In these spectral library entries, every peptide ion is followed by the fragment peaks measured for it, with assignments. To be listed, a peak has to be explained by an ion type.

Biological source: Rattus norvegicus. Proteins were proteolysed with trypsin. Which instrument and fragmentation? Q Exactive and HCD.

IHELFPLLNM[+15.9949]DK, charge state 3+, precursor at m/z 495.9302
147.113 [20] (y1)
183.149 [22] (int PL-CO)
199.181 [14] (int LL-CO)
211.144 [9] (int PL)
227.176 [8] (int LL)
251.151 [36] (b2)
262.140 [12] (y2)
267.109 [14] (int HE)
345.178 [9] (y3-CH4SO)
362.181 [9] (b3-H2O)
375.171 [6] (int LNM[+15.9949])
377.115 [5] (int NM[+15.9949]D)
380.194 [67] (b3)
409.174 [16] (y3)
423.724 [6] (y7++)
459.219 [18] (y4-CH4SO)
490.194 [5] (int LNM[+15.9949]D)
493.275 [44] (b4)
506.189 [9] (y4-NH3)
523.217 [45] (y4)
527.258 [16] (int HELF)
572.304 [35] (y5-CH4SO)
612.354 [25] (a5)
636.302 [72] (y5)
640.345 [100] (b5)
685.385 [16] (y6-CH4SO)
749.386 [20] (y6)
782.435 [13] (y7-CH4SO)
846.433 [11] (y7)
850.477 [8] (b7)
Probability: 99%

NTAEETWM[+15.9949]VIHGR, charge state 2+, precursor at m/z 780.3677
145.098 [4] (int TA-CO)
173.092 [9] (int TA)
175.120 [34] (y1)
188.103 [38] (a2)
198.087 [24] (b2-H2O)
199.071 [14] (b2-NH3)
201.088 [15] (int AE)
216.098 [100] (b2)
232.141 [70] (y2)
259.093 [7] (int EE)
259.140 [7] (a3)
269.123 [25] (b3-H2O)
270.108 [7] (b3-NH3)
287.134 [22] (b3)
302.133 [4] (int TAE)
330.129 [9] (int AEE)
352.170 [9] (y3-NH3)
369.199 [83] (y3)
398.167 [9] (b4-H2O)
399.155 [8] (b4-NH3)
416.179 [17] (b4)
482.281 [36] (y4)
581.351 [30] (y5)
664.390 [18] (y6-CH4SO)
728.383 [19] (y6)
850.464 [26] (y7-CH4SO)
914.470 [34] (y7)
951.516 [35] (y8-CH4SO)
962.348 [5] (b8-NH3)
1015.514 [36] (y8)
1080.558 [29] (y9-CH4SO)
1144.565 [30] (y9)
1209.603 [31] (y10-CH4SO)
1273.601 [36] (y10)
1344.633 [22] (y11)
Probability: 99%

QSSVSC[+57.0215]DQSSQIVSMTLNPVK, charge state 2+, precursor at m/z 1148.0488
147.113 [30] (y1)
198.087 [15] (b2-H2O)
199.072 [18] (b2-NH3)
216.098 [51] (b2)
285.118 [29] (b3-H2O)
303.131 [20] (b3)
343.235 [98] (y3)
363.095 [23] (int SC[+57.0215]D)
384.187 [31] (b4-H2O)
385.176 [28] (b4-NH3)
402.197 [21] (b4)
440.253 [18] (y4-NH3)
457.275 [54] (y4)
472.205 [24] (b5-NH3)
491.155 [30] (int SC[+57.0215]DQ)
570.361 [21] (y5)
671.403 [45] (y6)
747.255 [15] (b7-NH3)
764.283 [17] (b7)
802.442 [20] (y7)
889.481 [100] (y8)
988.560 [70] (y9)
1101.624 [41] (y10)
1139.554 [15] (parent-NH3++)
1229.682 [28] (y11)
1290.516 [27] (b12-NH3)
1316.718 [45] (y12)
1403.752 [65] (y13)
1531.811 [27] (y14)
1646.848 [26] (y15)
1893.889 [50] (y17)
Probability: 99%

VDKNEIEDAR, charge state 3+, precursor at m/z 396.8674
158.093 [26] (y1-NH3)
175.119 [65] (y1)
181.096 [8] (y3++)
187.107 [7] (a2)
229.128 [9] (b4++)
246.156 [100] (y2)
361.184 [31] (y3)
490.226 [39] (y4)
536.247 [18] (y9-H2O++)
558.285 [7] (a5)
586.281 [20] (b5)
603.307 [13] (y5)
732.348 [11] (y6)
846.398 [30] (y7)
Probability: 99%